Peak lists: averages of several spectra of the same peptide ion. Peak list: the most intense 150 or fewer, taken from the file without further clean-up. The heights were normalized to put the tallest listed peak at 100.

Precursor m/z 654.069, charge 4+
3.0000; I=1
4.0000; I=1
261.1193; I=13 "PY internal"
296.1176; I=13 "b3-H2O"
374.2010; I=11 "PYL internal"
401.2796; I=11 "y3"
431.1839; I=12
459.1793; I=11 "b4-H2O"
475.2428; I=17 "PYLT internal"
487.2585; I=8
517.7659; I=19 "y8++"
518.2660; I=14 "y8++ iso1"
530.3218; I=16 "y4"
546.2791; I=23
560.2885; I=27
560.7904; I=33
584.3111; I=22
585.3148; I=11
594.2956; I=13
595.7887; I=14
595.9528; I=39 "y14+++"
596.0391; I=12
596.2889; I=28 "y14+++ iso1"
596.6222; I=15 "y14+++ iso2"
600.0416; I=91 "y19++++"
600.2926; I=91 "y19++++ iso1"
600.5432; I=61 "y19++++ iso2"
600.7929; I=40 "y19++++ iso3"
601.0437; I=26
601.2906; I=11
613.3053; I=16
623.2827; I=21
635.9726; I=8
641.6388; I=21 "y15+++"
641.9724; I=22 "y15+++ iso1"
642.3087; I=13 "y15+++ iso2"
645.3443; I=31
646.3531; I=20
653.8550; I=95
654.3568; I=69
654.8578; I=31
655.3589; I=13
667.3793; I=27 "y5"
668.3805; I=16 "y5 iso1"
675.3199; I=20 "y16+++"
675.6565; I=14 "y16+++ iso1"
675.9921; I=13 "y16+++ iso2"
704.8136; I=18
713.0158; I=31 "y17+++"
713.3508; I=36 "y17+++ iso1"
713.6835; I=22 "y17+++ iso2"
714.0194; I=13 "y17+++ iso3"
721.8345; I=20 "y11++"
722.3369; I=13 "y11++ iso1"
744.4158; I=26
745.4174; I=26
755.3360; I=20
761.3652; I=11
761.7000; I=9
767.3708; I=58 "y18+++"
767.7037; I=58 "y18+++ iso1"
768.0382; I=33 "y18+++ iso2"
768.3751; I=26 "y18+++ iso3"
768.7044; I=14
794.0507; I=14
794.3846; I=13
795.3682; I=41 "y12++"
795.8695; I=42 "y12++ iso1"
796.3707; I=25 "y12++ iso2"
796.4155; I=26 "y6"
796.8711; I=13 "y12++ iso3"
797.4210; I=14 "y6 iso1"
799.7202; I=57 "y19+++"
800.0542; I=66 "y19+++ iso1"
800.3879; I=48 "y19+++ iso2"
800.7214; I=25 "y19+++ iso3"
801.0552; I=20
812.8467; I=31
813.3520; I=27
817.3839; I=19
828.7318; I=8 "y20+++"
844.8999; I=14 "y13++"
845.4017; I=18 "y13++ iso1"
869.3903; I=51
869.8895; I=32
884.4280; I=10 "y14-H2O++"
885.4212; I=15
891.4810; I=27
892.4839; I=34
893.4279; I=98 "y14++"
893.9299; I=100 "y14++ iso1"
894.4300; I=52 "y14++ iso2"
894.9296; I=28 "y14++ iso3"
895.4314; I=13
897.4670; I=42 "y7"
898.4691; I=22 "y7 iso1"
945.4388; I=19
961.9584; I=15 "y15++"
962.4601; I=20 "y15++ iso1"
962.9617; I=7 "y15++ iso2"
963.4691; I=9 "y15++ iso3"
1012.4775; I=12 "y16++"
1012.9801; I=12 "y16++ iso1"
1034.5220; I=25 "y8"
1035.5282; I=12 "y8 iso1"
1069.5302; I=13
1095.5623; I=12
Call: ESPYLTHPVFNMYHTEHELLR
Certainty: confident
Competing matches: none
Modified residues: none
Monoisotopic mass: 2612.2482 Da
Share of listed intensity explained: 65%
Bonds covered: 16 of 20
Order taken from the database: N11-Y13, L19-R21

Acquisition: Species: Zea mays. Fragment ions were generated by CID.